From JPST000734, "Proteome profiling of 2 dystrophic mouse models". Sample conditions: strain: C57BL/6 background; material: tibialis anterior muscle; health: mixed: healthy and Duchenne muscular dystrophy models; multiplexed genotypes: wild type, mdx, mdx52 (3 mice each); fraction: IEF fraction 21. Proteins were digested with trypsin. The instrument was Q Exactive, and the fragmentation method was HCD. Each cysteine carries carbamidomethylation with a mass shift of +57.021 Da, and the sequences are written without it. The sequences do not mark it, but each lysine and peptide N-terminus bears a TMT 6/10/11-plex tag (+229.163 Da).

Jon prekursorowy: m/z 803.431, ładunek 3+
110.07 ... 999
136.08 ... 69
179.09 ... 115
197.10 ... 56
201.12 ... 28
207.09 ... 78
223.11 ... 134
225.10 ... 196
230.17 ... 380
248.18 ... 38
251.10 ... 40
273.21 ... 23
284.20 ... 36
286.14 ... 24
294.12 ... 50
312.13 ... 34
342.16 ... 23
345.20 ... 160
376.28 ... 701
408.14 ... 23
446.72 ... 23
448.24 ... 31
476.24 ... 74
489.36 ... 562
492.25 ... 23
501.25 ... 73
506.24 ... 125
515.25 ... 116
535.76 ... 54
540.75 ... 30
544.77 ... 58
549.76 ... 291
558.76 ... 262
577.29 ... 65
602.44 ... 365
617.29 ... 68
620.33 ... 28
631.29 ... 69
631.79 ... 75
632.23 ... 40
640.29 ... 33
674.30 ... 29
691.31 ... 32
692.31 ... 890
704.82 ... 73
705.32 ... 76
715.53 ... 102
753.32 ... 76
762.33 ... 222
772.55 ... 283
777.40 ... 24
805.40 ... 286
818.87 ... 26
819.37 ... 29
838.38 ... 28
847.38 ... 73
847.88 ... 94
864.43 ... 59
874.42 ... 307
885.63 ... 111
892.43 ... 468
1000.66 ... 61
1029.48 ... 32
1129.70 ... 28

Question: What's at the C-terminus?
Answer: Lysine, symbol K.

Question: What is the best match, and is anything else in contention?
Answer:
1. DMTDISHSYEDLGLLLK - 0.99

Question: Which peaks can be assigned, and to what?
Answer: imm H (110.07); imm Y (136.08); int SH-CO (197.10); int IS (201.12); int SH-H2O (207.09); int SY-CO (223.11); int SH (225.10); whole tag (230.17); int SY (251.10); int LGL (284.20); int DLG (286.14); int SHS-H2O (294.12); int SHS (312.13); b1+ (345.20); y1+ (376.28); int YED (408.14); a2+ (448.24); b2+ (476.24); y2+ (489.36); b7-H2O++ (506.24); b7++ (515.25); b8-H2O++ (549.76); b8++ (558.76); b3+ (577.29); y3+ (602.44); b9-H2O++ (631.29); b9-H2O++ iso1 (631.79); b9++ (640.29); b4-H2O+ (674.30); b4+ (692.31); b10++ (704.82); b10++ iso1 (705.32); y4+ (715.53); b11-H2O++ (753.32); b11++ (762.33); y5+ (772.55); a5+ (777.40); b5+ (805.40); b12++ (818.87); b12++ iso1 (819.37); b13-H2O++ (838.38); b13++ (847.38); b13++ iso1 (847.88); a6+ (864.43); b6-H2O+ (874.42); y6+ (885.63); b6+ (892.43); y7+ (1000.66); b7+ (1029.48); y8+ (1129.70)